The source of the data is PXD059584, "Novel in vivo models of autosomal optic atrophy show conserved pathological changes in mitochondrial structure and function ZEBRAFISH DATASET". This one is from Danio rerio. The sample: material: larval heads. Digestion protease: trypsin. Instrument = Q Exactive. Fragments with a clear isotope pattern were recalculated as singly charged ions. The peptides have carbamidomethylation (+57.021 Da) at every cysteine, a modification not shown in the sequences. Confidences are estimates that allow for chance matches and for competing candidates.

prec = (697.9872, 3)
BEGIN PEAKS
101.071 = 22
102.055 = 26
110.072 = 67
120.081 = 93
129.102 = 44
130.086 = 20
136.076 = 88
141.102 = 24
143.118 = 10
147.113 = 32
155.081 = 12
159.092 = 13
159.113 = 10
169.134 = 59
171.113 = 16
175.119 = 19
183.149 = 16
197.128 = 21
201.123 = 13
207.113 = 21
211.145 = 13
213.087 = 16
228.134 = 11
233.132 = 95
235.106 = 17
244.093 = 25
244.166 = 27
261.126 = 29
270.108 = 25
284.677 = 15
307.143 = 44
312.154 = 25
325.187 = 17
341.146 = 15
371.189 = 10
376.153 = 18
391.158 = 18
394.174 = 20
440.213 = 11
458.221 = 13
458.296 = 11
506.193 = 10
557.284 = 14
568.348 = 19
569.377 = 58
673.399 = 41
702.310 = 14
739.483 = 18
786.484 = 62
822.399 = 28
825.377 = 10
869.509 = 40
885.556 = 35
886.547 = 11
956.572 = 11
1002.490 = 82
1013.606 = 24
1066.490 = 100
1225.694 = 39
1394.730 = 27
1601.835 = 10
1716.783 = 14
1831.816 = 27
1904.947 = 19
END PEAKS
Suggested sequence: M[Oxidation]LDFDQFLPM[Oxidation]HQHICK, good
Modified residues: oxidation on M1 and oxidation on M10 | Elemental formula: C92H138N24O26S3 | Calculated mass: 2090.9376 Da | Share of listed intensity explained: 45% | Backbone bonds with an ion: 7 of 15 | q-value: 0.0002 | From protein: Atrial myosin light chain (myl13, Q7ZUB0) | Location: 99-114 | Protein's organism: Danio rerio
What each peak is: Imm-Q 101.071 | Imm-H 110.072 | Imm-F 120.081 | y1-H2O 129.102 | y1-NH3 130.086 | y1 147.113 | b2-CH4SO 197.128 | a2 233.132 | b2 261.126 | y2 307.143 | b3-CH4SO 312.154 | b3 376.153 | int FDQ 391.158 | y4 557.284 | b6-CH4SO 702.310 | y6 822.399 | y8-CH4SO 1002.490 | y8 1066.490 | y13 1716.783 | y14 1831.816